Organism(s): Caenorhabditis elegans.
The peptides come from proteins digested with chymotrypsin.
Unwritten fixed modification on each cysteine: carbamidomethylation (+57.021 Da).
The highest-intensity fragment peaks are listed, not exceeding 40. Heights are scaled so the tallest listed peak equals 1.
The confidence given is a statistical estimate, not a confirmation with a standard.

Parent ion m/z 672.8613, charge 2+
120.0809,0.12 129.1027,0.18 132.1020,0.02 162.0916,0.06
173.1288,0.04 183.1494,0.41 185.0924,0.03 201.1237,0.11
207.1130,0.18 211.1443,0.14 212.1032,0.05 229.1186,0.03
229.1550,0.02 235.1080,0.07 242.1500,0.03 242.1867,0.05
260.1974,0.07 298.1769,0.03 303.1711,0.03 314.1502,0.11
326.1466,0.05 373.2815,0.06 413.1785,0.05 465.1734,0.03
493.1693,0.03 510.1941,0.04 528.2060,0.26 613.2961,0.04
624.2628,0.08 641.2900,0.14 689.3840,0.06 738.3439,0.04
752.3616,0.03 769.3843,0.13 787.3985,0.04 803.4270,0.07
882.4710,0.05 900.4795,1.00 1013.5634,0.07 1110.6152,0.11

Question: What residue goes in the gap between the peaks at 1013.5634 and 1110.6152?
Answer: The peaks are 97.0518 apart, matching proline (P) with residue mass 97.0528.

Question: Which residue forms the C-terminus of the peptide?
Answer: L/I = leucine or isoleucine.

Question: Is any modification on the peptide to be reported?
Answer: Negative.

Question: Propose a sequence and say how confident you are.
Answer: FSPLPNNSDLKL
Match confidence: very high

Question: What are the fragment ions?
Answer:
120.0809  imm F
132.1020  y1
183.1494  int. PL-28
185.0924  int. SP
201.1237  int. DL-28
207.1130  a2
211.1443  int. PL
212.1032  int. PN
229.1186  int. DL
235.1080  b2
242.1867  y2-18
260.1974  y2
298.1769  int. SPL
314.1502  b3-18
326.1466  int. PNN
373.2815  y3
413.1785  int. PNNS
528.2060  int. PNNSD
641.2900  int. PNNSDL
689.3840  y6
803.4270  y7
882.4710  y8-18
900.4795  y8
1013.5634  y9
1110.6152  y10

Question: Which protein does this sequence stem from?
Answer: 3-hydroxyisobutyryl-CoA hydrolase, mitochondrial (hach-1, Q19278), residues 375 to 386.

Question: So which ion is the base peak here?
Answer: That peak, m/z 900.4795, is y8: the last 8 residues (PNNSDLKL), charge 1+.

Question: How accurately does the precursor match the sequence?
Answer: The calculated value is m/z 672.8615, and the resulting error is -0.3 ppm.

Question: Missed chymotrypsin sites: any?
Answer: 2, on the C-terminal side of F1 and L10.